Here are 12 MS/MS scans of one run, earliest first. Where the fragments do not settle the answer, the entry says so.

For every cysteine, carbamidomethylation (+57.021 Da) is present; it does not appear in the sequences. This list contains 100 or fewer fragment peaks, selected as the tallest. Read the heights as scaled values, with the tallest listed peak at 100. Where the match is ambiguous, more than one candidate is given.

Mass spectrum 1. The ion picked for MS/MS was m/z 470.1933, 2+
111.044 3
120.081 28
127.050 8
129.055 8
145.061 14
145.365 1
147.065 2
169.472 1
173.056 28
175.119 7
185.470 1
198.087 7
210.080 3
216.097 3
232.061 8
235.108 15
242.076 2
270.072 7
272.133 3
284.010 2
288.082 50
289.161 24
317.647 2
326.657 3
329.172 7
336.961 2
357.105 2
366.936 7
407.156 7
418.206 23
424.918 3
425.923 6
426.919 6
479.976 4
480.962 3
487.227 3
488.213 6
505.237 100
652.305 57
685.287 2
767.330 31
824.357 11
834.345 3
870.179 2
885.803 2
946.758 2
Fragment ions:
120.081  Imm-F
145.061  a2
173.056  b2
175.119  y1
235.108  int. FS
270.072  b3-H2O
272.133  y2-NH3
288.082  b3
289.161  y2
317.647  y5-H2O^2+
326.657  y5^2+
407.156  int. GDFS
418.206  y3
487.227  y4-H2O
488.213  y4-NH3
505.237  y4
652.305  y5
767.330  y6
824.357  y7
Peptide call: N[+0.9840]GDFSENR, probability 99%
Formula: C37H54N12O17 | Source protein: Vasculin-like protein 1 (GPBP1L1, Q9HC44) | Neutral mass: 938.372 Da

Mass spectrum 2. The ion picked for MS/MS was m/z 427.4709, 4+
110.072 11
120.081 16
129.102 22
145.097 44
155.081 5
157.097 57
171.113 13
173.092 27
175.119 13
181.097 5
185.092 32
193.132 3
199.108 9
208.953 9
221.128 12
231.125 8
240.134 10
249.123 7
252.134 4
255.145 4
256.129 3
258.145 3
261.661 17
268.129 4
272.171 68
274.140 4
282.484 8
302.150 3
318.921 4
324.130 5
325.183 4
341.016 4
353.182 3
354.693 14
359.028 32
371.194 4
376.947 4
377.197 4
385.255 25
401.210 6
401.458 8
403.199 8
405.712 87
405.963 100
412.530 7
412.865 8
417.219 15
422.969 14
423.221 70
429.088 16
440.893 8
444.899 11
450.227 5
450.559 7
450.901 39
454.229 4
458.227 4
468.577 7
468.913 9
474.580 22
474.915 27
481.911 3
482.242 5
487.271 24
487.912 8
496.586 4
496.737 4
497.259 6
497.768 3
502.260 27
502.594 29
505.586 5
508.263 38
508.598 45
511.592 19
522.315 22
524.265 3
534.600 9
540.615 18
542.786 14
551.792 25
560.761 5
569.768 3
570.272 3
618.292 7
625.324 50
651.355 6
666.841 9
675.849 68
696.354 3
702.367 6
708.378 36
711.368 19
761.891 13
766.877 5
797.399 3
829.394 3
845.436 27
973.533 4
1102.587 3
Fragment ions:
110.072  Imm-H
120.081  Imm-F
145.097  int. TA-CO
155.081  int. TA-H2O
157.097  a2
171.113  int. PT-CO
173.092  int. TA
175.119  y1
181.097  int. PT-H2O
185.092  b2
193.132  y3^2+
199.108  int. PT
221.128  int. TF-CO
249.123  int. TF
255.145  y2-NH3
256.129  int. TAT-H2O
258.145  a3
261.661  y4^2+
268.129  b3-H2O
272.171  y2
274.140  int. TAT
282.484  y7^3+
324.130  int. HGE
325.183  y8^3+
354.693  y6^2+
371.194  int. PTAT
385.255  y3
405.712  y14^4+
405.963  y14^4+ isotope
417.219  y10^3+
422.969  precursor-H2O^4+
423.221  y7^2+
450.901  y11^3+
458.227  b5
474.580  y12^3+
474.915  y12^3+ isotope
487.271  y8^2+
508.263  y13^3+
508.598  y13^3+ isotope
511.592  b14^3+
522.315  y4
540.615  y14^3+
542.786  y9-H2O^2+
551.792  y9^2+
625.324  y10^2+
651.355  y5
666.841  y11-H2O^2+
675.849  y11^2+
702.367  y12-H2O^2+
708.378  y6
711.368  y12^2+
761.891  y13^2+
766.877  b14^2+
845.436  y7
973.533  y8
Peptide call: SPTATFEKHGEHLPR, probability 99%
Formula: C75H115N23O23 | Source protein: Vasculin-like protein 1 (GPBP1L1, Q9HC44) | Neutral mass: 1705.854 Da

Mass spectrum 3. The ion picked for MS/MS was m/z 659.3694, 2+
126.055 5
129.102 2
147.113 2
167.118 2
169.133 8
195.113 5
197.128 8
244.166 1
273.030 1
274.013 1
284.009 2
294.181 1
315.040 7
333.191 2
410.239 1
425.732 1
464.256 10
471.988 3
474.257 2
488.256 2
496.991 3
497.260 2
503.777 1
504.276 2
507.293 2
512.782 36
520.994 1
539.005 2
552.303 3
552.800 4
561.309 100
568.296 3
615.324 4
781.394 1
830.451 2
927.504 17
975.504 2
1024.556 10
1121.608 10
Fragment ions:
129.102  y1-H2O
147.113  y1
167.118  int. PP-CO
169.133  a2
195.113  int. PP
197.128  b2
294.181  b3
333.191  y2
410.239  int. PPSK
464.256  y8^2+
503.777  y9-H2O^2+
504.276  y9-H2O^2+ isotope
507.293  int. PPPSK
512.782  y9^2+
552.303  y10-H2O^2+
552.800  y10-NH3^2+
561.309  y10^2+
615.324  y5
830.451  y7
927.504  y8
1024.556  y9
1121.608  y10
Peptide call: PVPPPSKPNAWK, probability 99%
Formula: C63H96N16O15 | Source protein: Vasculin-like protein 1 (GPBP1L1, Q9HC44) | Neutral mass: 1316.724 Da

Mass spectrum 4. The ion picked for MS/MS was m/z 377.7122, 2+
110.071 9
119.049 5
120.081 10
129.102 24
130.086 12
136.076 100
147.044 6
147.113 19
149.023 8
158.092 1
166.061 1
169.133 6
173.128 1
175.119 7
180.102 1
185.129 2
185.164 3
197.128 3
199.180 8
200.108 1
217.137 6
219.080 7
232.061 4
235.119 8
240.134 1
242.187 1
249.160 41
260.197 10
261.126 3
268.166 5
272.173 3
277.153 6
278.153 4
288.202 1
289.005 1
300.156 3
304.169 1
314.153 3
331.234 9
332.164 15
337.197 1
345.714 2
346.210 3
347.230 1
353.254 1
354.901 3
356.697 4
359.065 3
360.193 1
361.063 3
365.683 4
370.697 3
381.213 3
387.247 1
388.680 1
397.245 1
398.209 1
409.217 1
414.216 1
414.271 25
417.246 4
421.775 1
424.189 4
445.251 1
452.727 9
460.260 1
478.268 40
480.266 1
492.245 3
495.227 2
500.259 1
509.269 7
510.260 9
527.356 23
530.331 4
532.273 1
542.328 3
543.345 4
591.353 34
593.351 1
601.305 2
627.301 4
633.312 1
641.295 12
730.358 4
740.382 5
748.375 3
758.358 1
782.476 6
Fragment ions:
129.102  y1-H2O
130.086  y1-NH3
136.076  Imm-Y
147.113  y1
185.129  int. AL
219.080  int. M[+15.9949]A
242.187  y2-H2O
249.160  a2
260.197  y2
261.126  int. LM[+15.9949]
277.153  b2
331.234  y3
332.164  int. LM[+15.9949]A
345.714  precursor-CH4SO^2+
360.193  b3-CH4SO
414.271  y4-CH4SO
424.189  b3
460.260  y4-H2O
478.268  y4
495.227  b4
527.356  y5-CH4SO
591.353  y5
Peptide call: YLM[+15.9949]ALK, probability 98%
Formula: C35H59N7O9S | Source protein: Methionine aminopeptidase 2 (METAP2, P50579) | Neutral mass: 753.410 Da

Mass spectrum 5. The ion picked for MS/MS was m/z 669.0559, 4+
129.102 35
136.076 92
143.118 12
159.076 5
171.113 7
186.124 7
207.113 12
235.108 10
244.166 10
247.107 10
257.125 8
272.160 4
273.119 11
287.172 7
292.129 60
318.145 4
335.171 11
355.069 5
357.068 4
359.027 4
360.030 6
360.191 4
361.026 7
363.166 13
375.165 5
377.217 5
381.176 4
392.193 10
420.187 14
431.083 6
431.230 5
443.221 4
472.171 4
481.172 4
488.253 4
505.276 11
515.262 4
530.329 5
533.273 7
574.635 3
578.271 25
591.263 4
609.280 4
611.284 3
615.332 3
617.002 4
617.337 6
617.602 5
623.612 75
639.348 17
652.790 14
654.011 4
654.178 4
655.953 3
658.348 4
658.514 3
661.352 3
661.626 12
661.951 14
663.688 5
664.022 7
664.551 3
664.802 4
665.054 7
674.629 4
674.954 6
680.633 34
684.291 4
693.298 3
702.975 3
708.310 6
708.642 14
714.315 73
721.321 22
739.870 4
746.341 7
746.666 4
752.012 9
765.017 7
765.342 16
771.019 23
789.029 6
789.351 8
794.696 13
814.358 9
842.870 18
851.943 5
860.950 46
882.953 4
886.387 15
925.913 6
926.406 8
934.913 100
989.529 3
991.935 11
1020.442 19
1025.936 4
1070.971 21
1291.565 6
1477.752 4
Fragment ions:
136.076  Imm-Y
143.118  int. GI-CO
159.076  int. TG
171.113  int. GI
207.113  int. AY-CO
235.108  int. AY
272.160  int. GIT
273.119  int. TGN
292.129  b3
335.171  a4
363.166  b4
392.193  a5
420.187  b5
505.276  a6
515.262  b6-H2O
533.273  b6
578.271  y5
591.263  y16^3+
609.280  y11^2+
623.612  y17^3+
652.790  y12^2+
661.626  y18^3+
664.551  precursor-H2O^4+
664.802  precursor-NH3^4+
665.054  precursor-NH3^4+ isotope
680.633  y19^3+
693.298  y6
714.315  y20^3+
721.321  y13^2+
752.012  y21^3+
771.019  y22^3+
794.696  y23^3+
814.358  y14^2+
842.870  y15^2+
886.387  y16^2+
925.913  y17-H2O^2+
926.406  y17-NH3^2+
934.913  y17^2+
991.935  y18^2+
1020.442  y19^2+
1070.971  y20^2+
Peptide call: GAYAGITGNPSGWHSSSRGHDGMSQR, probability 99%
Formula: C110H165N39O38S | Source protein: Vasculin-like protein 1 (GPBP1L1, Q9HC44) | Neutral mass: 2672.194 Da

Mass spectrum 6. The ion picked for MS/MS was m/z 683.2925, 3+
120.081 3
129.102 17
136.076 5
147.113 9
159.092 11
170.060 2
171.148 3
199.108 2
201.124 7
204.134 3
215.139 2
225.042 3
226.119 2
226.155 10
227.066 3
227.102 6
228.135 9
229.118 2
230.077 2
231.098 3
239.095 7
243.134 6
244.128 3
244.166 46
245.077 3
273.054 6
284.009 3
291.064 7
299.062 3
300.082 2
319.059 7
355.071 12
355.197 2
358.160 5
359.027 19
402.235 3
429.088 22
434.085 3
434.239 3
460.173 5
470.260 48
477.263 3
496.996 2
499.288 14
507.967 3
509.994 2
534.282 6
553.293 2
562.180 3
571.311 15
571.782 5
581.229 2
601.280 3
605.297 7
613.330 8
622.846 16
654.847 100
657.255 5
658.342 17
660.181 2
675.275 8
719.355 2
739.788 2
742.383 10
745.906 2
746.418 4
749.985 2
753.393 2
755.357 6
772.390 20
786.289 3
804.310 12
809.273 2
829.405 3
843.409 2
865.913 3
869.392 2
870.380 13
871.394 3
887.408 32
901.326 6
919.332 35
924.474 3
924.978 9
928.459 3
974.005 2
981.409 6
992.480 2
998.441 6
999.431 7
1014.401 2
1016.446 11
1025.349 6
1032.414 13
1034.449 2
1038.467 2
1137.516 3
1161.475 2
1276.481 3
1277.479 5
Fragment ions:
129.102  y1-H2O
147.113  y1
199.108  int. TP
201.124  int. DL-CO
215.139  int. LE-CO
226.155  y2-H2O
227.066  int. ED-H2O
227.102  int. PE
229.118  int. DL
230.077  int. DN
243.134  int. LE
244.128  int. DK
244.166  y2
245.077  int. ED
355.197  y3-H2O
358.160  int. LED
460.173  b7^2+
470.260  y4
553.293  y5-H2O
571.311  y5
581.229  b9^2+
657.255  b5-H2O
658.342  y6
675.275  b5
755.357  y7-NH3
772.390  y7
804.310  b6
869.392  y8-H2O
870.380  y8-NH3
887.408  y8
901.326  b7-H2O
919.332  b7
998.441  y9-H2O
999.431  y9-NH3
1014.401  b8-H2O
1016.446  y9
1032.414  b8
1161.475  b9
1276.481  b10
1277.479  b10 isotope
Peptide call: [+43.0058]-DCDKLEDLEDNSTPEPK, probability 90%
Formula: C82H130N22O37S | Source protein: Vasculin-like protein 1 (GPBP1L1, Q9HC44) | Neutral mass: 2046.856 Da

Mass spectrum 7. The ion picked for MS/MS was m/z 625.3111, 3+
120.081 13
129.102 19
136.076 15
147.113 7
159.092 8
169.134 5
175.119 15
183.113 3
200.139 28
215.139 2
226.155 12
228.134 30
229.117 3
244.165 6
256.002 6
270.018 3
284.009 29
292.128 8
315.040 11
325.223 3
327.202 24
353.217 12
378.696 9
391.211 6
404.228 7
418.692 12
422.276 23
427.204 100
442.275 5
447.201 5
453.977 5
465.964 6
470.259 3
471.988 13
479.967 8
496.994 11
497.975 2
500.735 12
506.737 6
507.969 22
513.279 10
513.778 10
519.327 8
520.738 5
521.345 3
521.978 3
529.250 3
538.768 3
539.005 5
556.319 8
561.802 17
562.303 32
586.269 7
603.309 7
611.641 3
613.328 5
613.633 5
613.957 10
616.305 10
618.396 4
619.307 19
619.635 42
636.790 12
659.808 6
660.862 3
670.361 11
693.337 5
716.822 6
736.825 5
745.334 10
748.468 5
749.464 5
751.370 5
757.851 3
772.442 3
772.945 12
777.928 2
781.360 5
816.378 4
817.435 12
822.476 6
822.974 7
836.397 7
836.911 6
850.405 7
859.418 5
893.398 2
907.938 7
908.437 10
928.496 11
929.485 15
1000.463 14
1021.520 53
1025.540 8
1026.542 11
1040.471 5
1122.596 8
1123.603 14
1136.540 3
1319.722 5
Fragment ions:
120.081  Imm-F
175.119  y1
418.692  b7-NH3^2+
422.276  a3
427.204  b7^2+
442.275  y4
447.201  b8-NH3^2+
520.738  b9-NH3^2+
529.250  b9^2+
556.319  y5
619.307  precursor-H2O^3+
619.635  precursor-NH3^3+
659.808  b11^2+
670.361  y6
716.822  b12^2+
736.825  b13-NH3^2+
745.334  b13^2+
781.360  y14^2+
817.435  y7
850.405  b15^2+
859.418  y15^2+
893.398  b8-NH3
1021.520  y9
1040.471  b9-NH3
1136.540  y10
Peptide call: RRHNSSDGFFNNGPLR, probability 99%
Formula: C79H120N30O24 | Source protein: Vasculin-like protein 1 (GPBP1L1, Q9HC44) | Neutral mass: 1872.911 Da

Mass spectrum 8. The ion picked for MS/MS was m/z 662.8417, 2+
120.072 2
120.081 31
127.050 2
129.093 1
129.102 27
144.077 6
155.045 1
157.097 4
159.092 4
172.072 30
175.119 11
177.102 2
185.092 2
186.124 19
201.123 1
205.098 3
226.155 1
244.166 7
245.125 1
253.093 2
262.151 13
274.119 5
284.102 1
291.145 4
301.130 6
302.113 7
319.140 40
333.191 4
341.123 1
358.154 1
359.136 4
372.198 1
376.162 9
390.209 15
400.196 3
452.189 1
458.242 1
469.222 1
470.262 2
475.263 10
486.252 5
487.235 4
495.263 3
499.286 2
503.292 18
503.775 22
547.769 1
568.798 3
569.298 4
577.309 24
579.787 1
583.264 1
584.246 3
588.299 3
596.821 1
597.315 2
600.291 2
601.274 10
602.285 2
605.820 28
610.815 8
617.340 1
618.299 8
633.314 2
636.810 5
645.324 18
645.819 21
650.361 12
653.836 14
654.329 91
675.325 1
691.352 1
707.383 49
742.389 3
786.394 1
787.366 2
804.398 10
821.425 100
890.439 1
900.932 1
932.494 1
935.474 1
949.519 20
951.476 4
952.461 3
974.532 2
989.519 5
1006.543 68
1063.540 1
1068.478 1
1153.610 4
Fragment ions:
120.081  Imm-F
144.077  a2
155.045  b2-NH3
172.072  b2
175.119  y1
177.102  int. GF-CO
186.124  int. GK
205.098  int. GF
245.125  y2-NH3
262.151  y2
291.145  a3
301.130  b3-H2O
302.113  b3-NH3
319.140  b3
333.191  int. FGK
358.154  b4-H2O
359.136  b4-NH3
372.198  y3-H2O
376.162  b4
390.209  y3
475.263  y8^2+
487.235  b5-NH3
495.263  y9-NH3^2+
503.292  y4
503.775  y9^2+
568.798  y10-NH3^2+
569.298  y10-NH3^2+ isotope
577.309  y10^2+
600.291  b6-H2O
601.274  b6-NH3
605.820  y11^2+
618.299  b6
650.361  y5
653.836  precursor-H2O^2+
654.329  precursor-NH3^2+
675.325  b7
707.383  y6
804.398  y7-NH3
821.425  y7
932.494  y8-NH3
935.474  b9
949.519  y8
989.519  y9-NH3
1006.543  y9
1063.540  b10
1153.610  y10
Peptide call: NGFGKNGFLQSR, probability 99%
Formula: C58H89N19O17 | Source protein: Vasculin-like protein 1 (GPBP1L1, Q9HC44) | Neutral mass: 1323.669 Da

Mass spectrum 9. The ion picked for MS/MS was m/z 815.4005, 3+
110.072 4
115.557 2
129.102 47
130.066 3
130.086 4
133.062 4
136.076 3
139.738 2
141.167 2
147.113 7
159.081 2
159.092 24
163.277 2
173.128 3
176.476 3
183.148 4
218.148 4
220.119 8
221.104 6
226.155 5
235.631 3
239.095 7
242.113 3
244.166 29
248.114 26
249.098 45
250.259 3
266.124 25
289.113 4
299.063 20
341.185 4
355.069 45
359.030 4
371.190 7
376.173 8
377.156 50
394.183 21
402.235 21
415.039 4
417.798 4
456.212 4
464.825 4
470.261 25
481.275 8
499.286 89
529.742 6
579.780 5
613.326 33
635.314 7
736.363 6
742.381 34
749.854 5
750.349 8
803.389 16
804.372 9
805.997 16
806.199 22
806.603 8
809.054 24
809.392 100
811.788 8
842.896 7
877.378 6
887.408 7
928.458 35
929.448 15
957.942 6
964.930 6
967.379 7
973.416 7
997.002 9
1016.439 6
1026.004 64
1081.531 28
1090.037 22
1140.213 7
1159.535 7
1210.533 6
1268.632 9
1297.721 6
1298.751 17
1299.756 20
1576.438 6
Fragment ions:
110.072  Imm-H
129.102  y1-H2O
130.086  y1-NH3
147.113  y1
159.092  Imm-W
218.148  y2
242.113  int. PSG
248.114  b2-H2O
249.098  b2-NH3
266.124  b2
376.173  b3-H2O
377.156  b3-NH3
394.183  b3
402.235  y4
456.212  y8-NH3^2+
481.275  y5-H2O
499.286  y5
579.780  b10-NH3^2+
613.326  y6
742.381  y7
749.854  b14-NH3^2+
750.349  b14-NH3^2+ isotope
809.054  precursor-H2O^3+
809.392  precursor-NH3^3+
842.896  b15-NH3^2+
887.408  b7-NH3
928.458  y8
1268.632  y12
Peptide call: QHQPCRPIGTPSGVWENPPSAK isolated at M+1, probability 80%
Neutral mass: 2443.180 Da (M+1 peak)

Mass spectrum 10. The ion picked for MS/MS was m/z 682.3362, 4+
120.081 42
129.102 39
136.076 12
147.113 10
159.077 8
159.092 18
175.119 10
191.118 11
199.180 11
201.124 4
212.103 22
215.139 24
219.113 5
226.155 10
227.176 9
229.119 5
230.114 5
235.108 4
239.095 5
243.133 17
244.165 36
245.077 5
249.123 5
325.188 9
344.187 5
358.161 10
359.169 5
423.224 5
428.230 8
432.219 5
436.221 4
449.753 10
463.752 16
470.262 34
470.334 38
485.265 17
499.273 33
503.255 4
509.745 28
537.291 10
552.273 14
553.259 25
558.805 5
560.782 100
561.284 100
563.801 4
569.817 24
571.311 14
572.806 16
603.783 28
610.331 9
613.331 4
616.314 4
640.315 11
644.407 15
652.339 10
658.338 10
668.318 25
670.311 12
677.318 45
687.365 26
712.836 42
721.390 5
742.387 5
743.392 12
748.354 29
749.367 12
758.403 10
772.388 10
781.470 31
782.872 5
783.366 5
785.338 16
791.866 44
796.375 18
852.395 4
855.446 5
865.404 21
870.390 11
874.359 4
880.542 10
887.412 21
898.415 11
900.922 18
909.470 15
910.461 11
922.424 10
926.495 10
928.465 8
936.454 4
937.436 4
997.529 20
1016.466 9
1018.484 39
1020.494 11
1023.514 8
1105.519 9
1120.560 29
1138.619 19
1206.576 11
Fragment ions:
120.081  Imm-F
129.102  y1-H2O
147.113  y1
212.103  int. SAA-H2O
230.114  int. SAA
344.187  b6^2+
428.230  b8^2+
432.219  y4
463.752  b9^2+
499.273  b10^2+
503.255  y5
509.745  y10^2+
553.259  y11^2+
563.801  b11-H2O^2+
572.806  b11^2+
603.783  y12^2+
616.314  b12^2+
640.315  y6
668.318  y13-H2O^2+
677.318  y13^2+
687.365  b6
712.836  y14^2+
748.354  y15^2+
782.872  y16-H2O^2+
783.366  y16-NH3^2+
791.866  y16^2+
855.446  b8
865.404  y17^2+
900.922  y18^2+
909.470  b9-NH3
926.495  b9
936.454  y19^2+
997.529  b10
1018.484  y10
1020.494  y21^2+
1105.519  y11
1206.576  y12
Peptide call: KVSKEDPAAAFSAAFTSPGSHHANGNK, probability 99%
Formula: C118H180N36O39 | Source protein: Vasculin-like protein 1 (GPBP1L1, Q9HC44) | Neutral mass: 2725.316 Da
Looks chimeric with: LIEEVHAVVTVR, charge 2, m/z 682.90; its peaks: y1 175.119, b2 227.176, y6 644.407, b6 721.390, y7 781.470, y10 1138.619

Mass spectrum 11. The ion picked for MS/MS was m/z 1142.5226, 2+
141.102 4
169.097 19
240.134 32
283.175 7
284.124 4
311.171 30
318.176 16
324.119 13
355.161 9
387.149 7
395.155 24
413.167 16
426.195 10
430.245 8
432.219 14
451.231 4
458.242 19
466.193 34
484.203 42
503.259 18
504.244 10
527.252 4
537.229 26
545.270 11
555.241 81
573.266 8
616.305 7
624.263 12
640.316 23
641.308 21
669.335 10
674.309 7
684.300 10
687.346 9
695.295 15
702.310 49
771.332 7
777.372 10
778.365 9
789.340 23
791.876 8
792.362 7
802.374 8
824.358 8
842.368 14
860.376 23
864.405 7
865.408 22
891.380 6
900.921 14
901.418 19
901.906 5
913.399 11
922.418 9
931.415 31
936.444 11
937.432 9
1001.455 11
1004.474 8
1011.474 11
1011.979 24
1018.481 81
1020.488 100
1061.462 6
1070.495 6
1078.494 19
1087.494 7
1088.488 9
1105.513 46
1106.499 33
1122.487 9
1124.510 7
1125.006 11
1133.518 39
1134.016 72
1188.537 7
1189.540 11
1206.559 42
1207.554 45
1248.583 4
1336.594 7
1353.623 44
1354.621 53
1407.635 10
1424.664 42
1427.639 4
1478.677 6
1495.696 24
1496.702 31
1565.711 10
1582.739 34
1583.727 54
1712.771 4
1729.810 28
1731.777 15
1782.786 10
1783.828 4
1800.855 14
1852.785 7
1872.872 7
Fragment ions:
141.102  int. PA-CO
169.097  int. PA
240.134  int. PAA
284.124  int. DPA
311.171  int. PAAA
318.176  y3
324.119  b3-H2O
355.161  int. DPAA
395.155  b4-H2O
413.167  b4
432.219  y4
458.242  int. PAAAF
466.193  b5-H2O
484.203  b5
503.259  y5
537.229  b6-H2O
545.270  int. PAAAFS
555.241  b6
640.316  y6
674.309  a7
684.300  b7-H2O
702.310  b7
771.332  b8-H2O
777.372  y7
789.340  b8
791.876  y16^2+
842.368  b9-H2O
860.376  b9
864.405  y8
865.408  y17^2+
900.921  y18^2+
901.418  y18^2+ isotope
913.399  b10-H2O
931.415  b10
936.444  y19^2+
1001.455  y10-NH3
1011.474  y21-H2O^2+
1011.979  y21-NH3^2+
1018.481  y10
1020.488  y21^2+
1078.494  b11
1087.494  y11-H2O
1088.488  y11-NH3
1105.513  y11
1133.518  precursor-H2O^2+
1134.016  precursor-NH3^2+
1188.537  y12-H2O
1189.540  y12-NH3
1206.559  y12
1207.554  y12 isotope
1336.594  y13-NH3
1353.623  y13
1354.621  y13 isotope
1407.635  y14-NH3
1424.664  y14
1478.677  y15-NH3
1495.696  y15
1496.702  y15 isotope
1565.711  y16-NH3
1582.739  y16
1712.771  y17-NH3
1729.810  y17
1783.828  y18-NH3
1800.855  y18
Peptide call: EDPAAAFSAAFTSPGSHHANGNK, probability 99%
Formula: C98H142N30O34 | Source protein: Vasculin-like protein 1 (GPBP1L1, Q9HC44) | Neutral mass: 2283.031 Da

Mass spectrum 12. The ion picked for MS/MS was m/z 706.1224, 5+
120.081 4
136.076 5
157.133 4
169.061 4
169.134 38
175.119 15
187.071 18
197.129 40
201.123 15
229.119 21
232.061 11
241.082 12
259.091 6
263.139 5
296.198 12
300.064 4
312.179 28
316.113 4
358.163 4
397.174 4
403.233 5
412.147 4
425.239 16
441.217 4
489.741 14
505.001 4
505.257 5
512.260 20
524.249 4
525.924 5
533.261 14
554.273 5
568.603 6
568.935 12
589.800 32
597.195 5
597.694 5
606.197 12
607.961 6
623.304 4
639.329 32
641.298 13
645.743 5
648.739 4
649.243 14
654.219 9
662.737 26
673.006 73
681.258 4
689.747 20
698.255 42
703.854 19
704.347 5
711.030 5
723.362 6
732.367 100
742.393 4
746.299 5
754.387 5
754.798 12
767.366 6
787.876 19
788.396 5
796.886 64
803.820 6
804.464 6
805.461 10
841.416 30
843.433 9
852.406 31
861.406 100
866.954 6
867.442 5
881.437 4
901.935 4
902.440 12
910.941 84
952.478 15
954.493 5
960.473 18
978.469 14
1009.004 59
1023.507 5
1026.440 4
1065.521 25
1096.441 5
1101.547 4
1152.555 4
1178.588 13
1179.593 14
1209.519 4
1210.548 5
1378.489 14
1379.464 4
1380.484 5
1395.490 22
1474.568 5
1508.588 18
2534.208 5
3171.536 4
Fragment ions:
169.061  int. GE-H2O
169.134  int. PV-CO
175.119  y1
187.071  int. GE
197.129  int. PV
201.123  int. LS
229.119  int. VE
241.082  int. EE-H2O
259.091  int. EE
296.198  int. PVV
312.179  y2
316.113  int. GEE
358.163  int. VEE
412.147  b4-H2O
425.239  int. PVVE
441.217  y3
489.741  y8^2+
512.260  y4
524.249  y9-H2O^2+
533.261  y9^2+
589.800  y10^2+
639.329  y11^2+
641.298  y5
673.006  y18^3+
703.854  y12^2+
723.362  y13-H2O^2+
732.367  y13^2+
754.387  y6
787.876  y14-H2O^2+
796.886  y14^2+
841.416  y7
852.406  y15-H2O^2+
861.406  y15^2+
901.935  y16-H2O^2+
902.440  y16-NH3^2+
910.941  y16^2+
960.473  y17^2+
978.469  y8
1009.004  y18^2+
1065.521  y9
1178.588  y10
1179.593  y10 isotope
Peptide call: ENGEEGCHQN[+0.9840]GLALPVVEEGEVLSHSLEAEHR, probability 65%; or ENGEEGCHQNGLALPVVEEGEVLSHSLEAEHR isolated at M+1, probability 10%; or EN[+0.9840]GEEGCHQNGLALPVVEEGEVLSHSLEAEHR, probability 5%; or ENGEEGCHQ[+0.9840]NGLALPVVEEGEVLSHSLEAEHR, probability 5%
Source protein: Vasculin-like protein 1 (GPBP1L1, Q9HC44) | Neutral mass: 3525.576 Da

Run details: The sample was prepared from Homo sapiens. The digesting enzyme was trypsin. Fragmentation mode: HCD.